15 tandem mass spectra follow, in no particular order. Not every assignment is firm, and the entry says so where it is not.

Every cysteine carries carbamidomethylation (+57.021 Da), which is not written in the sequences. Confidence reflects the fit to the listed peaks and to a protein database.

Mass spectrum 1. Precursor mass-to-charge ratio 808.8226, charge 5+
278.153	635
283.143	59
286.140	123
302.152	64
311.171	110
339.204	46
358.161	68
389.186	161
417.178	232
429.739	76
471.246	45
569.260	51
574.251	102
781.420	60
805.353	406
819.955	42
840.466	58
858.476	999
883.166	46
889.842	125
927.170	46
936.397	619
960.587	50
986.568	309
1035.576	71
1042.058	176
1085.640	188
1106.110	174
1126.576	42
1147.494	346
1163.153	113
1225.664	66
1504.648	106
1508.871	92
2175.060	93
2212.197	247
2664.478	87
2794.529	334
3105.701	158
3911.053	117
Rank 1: MGLDMKEMPNVEEVIIKTDTKEFYLVKPQIIEMK
Match confidence: 90%
Other contenders: none in contention
Molecular formula: C181H299N41O54S4
Source protein: Nascent polypeptide-associated complex protein (nac, A0A060HKS4)
Species: Nitrososphaera viennensis
Peak assignments: y2 (278.153); y7 (858.476); y7++ (429.739); y8 (986.568); y9 (1085.640); y17++ (1042.058); y18++ (1106.110); y23 (2794.529); y26+++ (1035.576); b3 (302.152); b4 (417.178); b7 (805.353); b8 (936.397); b10 (1147.494); b10++ (574.251); b13 (1504.648); y3-H2O (389.186); y7-H2O (840.466); internal GLD (286.140); internal PNV (311.171); internal PQI (339.204); internal VEE (358.161); internal EEVI (471.246); internal PNVEE (569.260)

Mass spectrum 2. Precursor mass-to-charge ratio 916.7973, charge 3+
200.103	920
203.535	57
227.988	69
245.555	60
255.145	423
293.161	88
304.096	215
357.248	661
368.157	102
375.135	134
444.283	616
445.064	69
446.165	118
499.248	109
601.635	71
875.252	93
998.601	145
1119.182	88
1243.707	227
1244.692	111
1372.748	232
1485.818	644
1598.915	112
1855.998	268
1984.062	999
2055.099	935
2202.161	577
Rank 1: AAGMDTFAGAGAEILEDSVKEQISPLK
Match confidence: 90%
Other contenders: none in contention
Molecular formula: C119H194N30O42S
Source protein: Cyclic dehypoxanthine futalosine synthase (cofH3, A0A060HRN3)
Species: Nitrososphaera viennensis
Peak assignments: y3 (357.248); y4 (444.283); y11 (1243.707); y12 (1372.748); y13 (1485.818); y14 (1598.915); y17 (1855.998); y19 (1984.062); y20 (2055.099); y21 (2202.161); b3 (200.103); b5 (446.165); internal GMD (304.096); internal AGMD (375.135)

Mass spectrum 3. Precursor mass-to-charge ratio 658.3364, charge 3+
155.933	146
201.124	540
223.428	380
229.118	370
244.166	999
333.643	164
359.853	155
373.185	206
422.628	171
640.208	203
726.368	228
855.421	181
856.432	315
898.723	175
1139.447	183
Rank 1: VETDKWVFIEGCKHPK
Match confidence: 90%
Other contenders: none in contention
Molecular formula: C90H137N23O25S
Source protein: Archaeal thermosome (thsA, A0A060HVX6)
Species: Nitrososphaera viennensis
Peak assignments: y2 (244.166); y6 (726.368); y7 (855.421); b2 (229.118); b14-H2O++ (856.432); a2 (201.124)

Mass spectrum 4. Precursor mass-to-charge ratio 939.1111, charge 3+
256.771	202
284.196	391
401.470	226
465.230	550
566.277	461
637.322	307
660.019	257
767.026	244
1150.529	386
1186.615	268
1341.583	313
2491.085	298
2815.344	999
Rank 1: AVIFSHTTSEIKCSGCGETLATSSGSK
Match confidence: 60%
Other contenders: something else [40%]
Peak assignments: y5 (465.230); y6 (566.277); y7 (637.322); y14 (1341.583); b3 (284.196); b11 (1186.615)

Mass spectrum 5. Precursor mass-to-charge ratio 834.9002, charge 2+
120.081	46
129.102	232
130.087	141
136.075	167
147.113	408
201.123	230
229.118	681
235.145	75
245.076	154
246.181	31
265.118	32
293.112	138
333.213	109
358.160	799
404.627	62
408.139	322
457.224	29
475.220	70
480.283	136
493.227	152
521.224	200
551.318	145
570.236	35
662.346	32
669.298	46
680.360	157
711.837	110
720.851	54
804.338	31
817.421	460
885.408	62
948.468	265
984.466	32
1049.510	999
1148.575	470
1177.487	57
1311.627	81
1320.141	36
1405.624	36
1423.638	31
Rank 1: LDEYVTMHEAFSVK
Match confidence: 99%
Other contenders: none in contention
Molecular formula: C75H113N17O24S
Source protein: Uncharacterized protein (NVIE_027300, A0A060HVE3)
Species: Nitrososphaera viennensis
Peak assignments: y1 (147.113); y2 (246.181); y3 (333.213); y4 (480.283); y5 (551.318); y6 (680.360); y7 (817.421); y8 (948.468); y9 (1049.510); y10 (1148.575); y11 (1311.627); y12++ (720.851); b2 (229.118); b3 (358.160); b4 (521.224); y1-H2O (129.102); y1-NH3 (130.087); y6-H2O (662.346); y12-H2O++ (711.837); a2 (201.123); a4 (493.227); internal DE (245.076); internal EY-CO (265.118); internal EY (293.112); internal DEY (408.139); imm F (120.081); imm Y (136.075)

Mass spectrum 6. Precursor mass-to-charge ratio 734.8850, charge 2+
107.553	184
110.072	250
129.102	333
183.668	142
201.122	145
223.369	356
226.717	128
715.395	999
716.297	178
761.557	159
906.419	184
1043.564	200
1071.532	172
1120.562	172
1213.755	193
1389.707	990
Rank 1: (-17.03)-QNSISQIPVLDGSK
Match confidence: 60%
Other contenders: something else [40%]
Peak assignments: y7 (715.395); y10 (1043.564); y1-H2O (129.102)

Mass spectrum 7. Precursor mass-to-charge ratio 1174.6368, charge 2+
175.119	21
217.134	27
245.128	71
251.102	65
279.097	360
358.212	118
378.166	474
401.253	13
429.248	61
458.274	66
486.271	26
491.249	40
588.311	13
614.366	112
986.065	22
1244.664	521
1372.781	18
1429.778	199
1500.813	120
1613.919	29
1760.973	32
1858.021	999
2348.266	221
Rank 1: DYVIPFLAGKPETLAQFPSVR
Match confidence: 99%
Other contenders: none in contention
Molecular formula: C111H170N26O30
Source protein: PUA domain containing protein (NVIE_005300, A0A060HMC6)
Species: Nitrososphaera viennensis
Peak assignments: y1 (175.119); y4 (458.274); y11 (1244.664); y13 (1429.778); y14 (1500.813); y15 (1613.919); y16 (1760.973); y17 (1858.021); y18++ (986.065); b2 (279.097); b3 (378.166); b4 (491.249); b5 (588.311); a2 (251.102); p (2348.266); internal PF-CO (217.134); internal PF (245.128); internal IPF (358.212); internal PFLA (429.248); internal PFLAG (486.271); internal PFLAGK (614.366)

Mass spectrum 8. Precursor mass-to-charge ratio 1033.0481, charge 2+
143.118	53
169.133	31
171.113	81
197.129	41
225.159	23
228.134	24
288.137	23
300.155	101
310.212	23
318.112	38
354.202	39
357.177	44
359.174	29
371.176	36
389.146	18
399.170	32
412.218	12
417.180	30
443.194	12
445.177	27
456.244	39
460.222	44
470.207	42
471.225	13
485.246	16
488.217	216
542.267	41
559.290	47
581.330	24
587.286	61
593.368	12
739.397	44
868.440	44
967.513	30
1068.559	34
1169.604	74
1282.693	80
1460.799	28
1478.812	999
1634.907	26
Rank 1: AVEMGVPVLTTVESASSFIK
Match confidence: 99%
Other contenders: none in contention
Molecular formula: C92H153N21O30S
Source protein: Carbamoyl phosphate synthase arginine-specific large chain (carB, A0A060HEI9)
Species: Nitrososphaera viennensis
Peak assignments: y5 (581.330); y7 (739.397); y8 (868.440); y9 (967.513); y10 (1068.559); y11 (1169.604); y12 (1282.693); y14 (1478.812); y16 (1634.907); b2 (171.113); b3 (300.155); b5 (488.217); b6 (587.286); y14-H2O (1460.799); b5-H2O (470.207); a2 (143.118); a5 (460.222); a6 (559.290); internal VP-CO (169.133); internal VP (197.129); internal MGV (288.137); internal PVL (310.212); internal EMG (318.112); internal VEMG (417.180)

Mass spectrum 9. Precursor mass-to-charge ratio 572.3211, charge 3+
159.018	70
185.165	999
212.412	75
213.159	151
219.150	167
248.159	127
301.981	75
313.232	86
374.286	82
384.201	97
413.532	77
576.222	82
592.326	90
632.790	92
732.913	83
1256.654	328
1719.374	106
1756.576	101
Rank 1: LVFVHGGGKEVTATATK
Match confidence: 90%
Other contenders: none in contention
Molecular formula: C77H127N21O23
Source protein: Putative [LysW]-aminoadipate/[LysW]-glutamate kinase (argB, A0A060HQX8)
Species: Nitrososphaera viennensis
Peak assignments: y2 (248.159); y6 (592.326); y13 (1256.654); b2 (213.159); a2 (185.165); internal FVH (384.201)

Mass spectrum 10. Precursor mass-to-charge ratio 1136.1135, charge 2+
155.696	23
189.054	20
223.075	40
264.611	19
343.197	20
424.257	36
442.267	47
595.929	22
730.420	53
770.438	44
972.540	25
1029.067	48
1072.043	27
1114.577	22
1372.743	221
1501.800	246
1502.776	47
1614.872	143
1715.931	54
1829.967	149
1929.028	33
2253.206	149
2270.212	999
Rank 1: VDKVNTIEGTLEIEGIQREK
Match confidence: 90%
Other contenders: none in contention
Molecular formula: C97H167N27O35
Source protein: Large ribosomal subunit protein uL24 (rpl24p, A0A060HGH2)
Species: Nitrososphaera viennensis
Peak assignments: y6 (730.420); y8 (972.540); y12 (1372.743); y13 (1501.800); y14 (1614.872); y15 (1715.931); y16 (1829.967); y17 (1929.028); y18++ (1029.067); b3 (343.197); b4 (442.267); b7 (770.438); b4-H2O (424.257)

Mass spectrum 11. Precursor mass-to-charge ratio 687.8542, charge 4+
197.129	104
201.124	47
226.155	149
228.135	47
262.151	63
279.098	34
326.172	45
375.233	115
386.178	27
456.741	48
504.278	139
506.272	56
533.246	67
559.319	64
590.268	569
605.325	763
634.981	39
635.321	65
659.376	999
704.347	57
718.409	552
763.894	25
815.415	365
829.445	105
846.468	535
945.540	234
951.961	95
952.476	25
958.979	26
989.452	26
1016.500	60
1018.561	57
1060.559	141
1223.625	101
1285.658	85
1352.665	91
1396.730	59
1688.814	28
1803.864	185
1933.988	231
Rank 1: RDNFGPKPVEAGKEYDVQITEISR
Match confidence: 99%
Other contenders: none in contention
Molecular formula: C120H190N34O40
Source protein: TRAM domain-containing protein (NVIE_003690, A0A060HGU0)
Species: Nitrososphaera viennensis
Peak assignments: y2 (262.151); y3 (375.233); y4 (504.278); y5 (605.325); y6 (718.409); y7 (846.468); y8 (945.540); y9 (1060.559); y10 (1223.625); y11 (1352.665); y17 (1933.988); b3 (386.178); b4 (533.246); b5 (590.268); b7 (815.415); b8++ (456.741); b9++ (506.272); b13 (1396.730); b16 (1803.864); b17+++ (634.981); y7-NH3 (829.445); y17-NH3++ (958.979); internal PV (197.129); internal IS (201.124); internal PK (226.155); internal VQ (228.135); internal YD (279.098); internal PVE (326.172); b17+++ M+1 (635.321)

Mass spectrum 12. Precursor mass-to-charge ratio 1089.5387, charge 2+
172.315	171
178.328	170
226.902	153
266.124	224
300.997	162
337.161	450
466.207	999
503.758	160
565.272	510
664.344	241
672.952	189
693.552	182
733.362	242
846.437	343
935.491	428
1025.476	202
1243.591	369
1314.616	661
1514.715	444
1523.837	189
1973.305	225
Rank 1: GAHAEVVSIAFAGGGQHQDAGAK
Match confidence: 90%
Other contenders: none in contention
Molecular formula: C93H144N30O31
Source protein: FeS cluster assembly protein SufB (sufB, A0A060HPK8)
Species: Nitrososphaera viennensis
Peak assignments: y11 (1025.476); y13 (1243.591); y14 (1314.616); y16 (1514.715); b3 (266.124); b4 (337.161); b5 (466.207); b6 (565.272); b7 (664.344); b10 (935.491); b8-H2O (733.362); b9-H2O (846.437)

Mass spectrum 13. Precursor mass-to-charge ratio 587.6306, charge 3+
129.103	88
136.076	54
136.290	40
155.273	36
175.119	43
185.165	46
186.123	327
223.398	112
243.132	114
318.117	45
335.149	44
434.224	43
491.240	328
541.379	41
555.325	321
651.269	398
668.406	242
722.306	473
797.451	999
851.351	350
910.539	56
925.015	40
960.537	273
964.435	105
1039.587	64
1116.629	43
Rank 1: RGEVLLEIEACGVCR
Match confidence: 99%
Other contenders: none in contention
Molecular formula: C72H125N23O24S2
Source protein: NAD-dependent alcohol dehydrogenase (adh5, A0A060HK18)
Species: Nitrososphaera viennensis
Peak assignments: y1 (175.119); y2 (335.149); y3 (434.224); y4 (491.240); y5 (651.269); y6 (722.306); y7 (851.351); y8 (964.435); b5 (555.325); b6 (668.406); b7 (797.451); b8 (910.539); b9 (1039.587); internal LE (243.132)

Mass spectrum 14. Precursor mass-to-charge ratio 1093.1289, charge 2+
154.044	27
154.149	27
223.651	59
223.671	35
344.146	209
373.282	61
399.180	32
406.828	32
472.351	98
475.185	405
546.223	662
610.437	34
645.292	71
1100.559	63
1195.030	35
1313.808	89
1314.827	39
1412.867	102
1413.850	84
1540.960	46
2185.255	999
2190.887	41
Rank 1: (+42.01)-SVDMAVKVLDESLGKVVLIK
Match confidence: 90%
Other contenders: none in contention
Molecular formula: C98H173N23O30S
Source protein: Putative snRNP Sm-like protein (NVIE_008740, A0A060HNF5)
Species: Nitrososphaera viennensis
Peak assignments: y3 (373.282); y4 (472.351); y12 (1313.808); y13 (1412.867); y14 (1540.960); b3 (344.146); b4 (475.185); b5 (546.223); b6 (645.292); b10 (1100.559); p (2185.255)

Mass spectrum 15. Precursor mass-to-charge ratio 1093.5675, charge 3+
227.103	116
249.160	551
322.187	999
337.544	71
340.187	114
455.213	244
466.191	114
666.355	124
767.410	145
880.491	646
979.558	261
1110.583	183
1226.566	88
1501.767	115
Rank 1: YLPEIDLEGDKISPEVLEQMVITTKDFR
Match confidence: 90%
Other contenders: none in contention
Molecular formula: C147H236N34O48S
Source protein: AAA family ATPase, CDC48 subfamily (cdc48-1, A0A060HGR4)
Species: Nitrososphaera viennensis
Peak assignments: y2 (322.187); y5 (666.355); y6 (767.410); y7 (880.491); y8 (979.558); y9 (1110.583); y26++ (1501.767); a2 (249.160); internal PE (227.103); internal LPE (340.187); internal PEID (455.213)

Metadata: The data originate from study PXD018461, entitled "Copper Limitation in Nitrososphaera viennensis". In terms of species, the sample is from Nitrososphaera viennensis EN76. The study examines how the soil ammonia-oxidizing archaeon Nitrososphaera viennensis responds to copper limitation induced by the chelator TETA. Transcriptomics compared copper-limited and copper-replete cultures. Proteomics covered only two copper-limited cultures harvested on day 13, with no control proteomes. The proteins had been digested by trypsin. The instrument in this experiment was Q Exactive Plus. Fragment peaks have been charge-reduced to 1+ wherever their charge could be determined.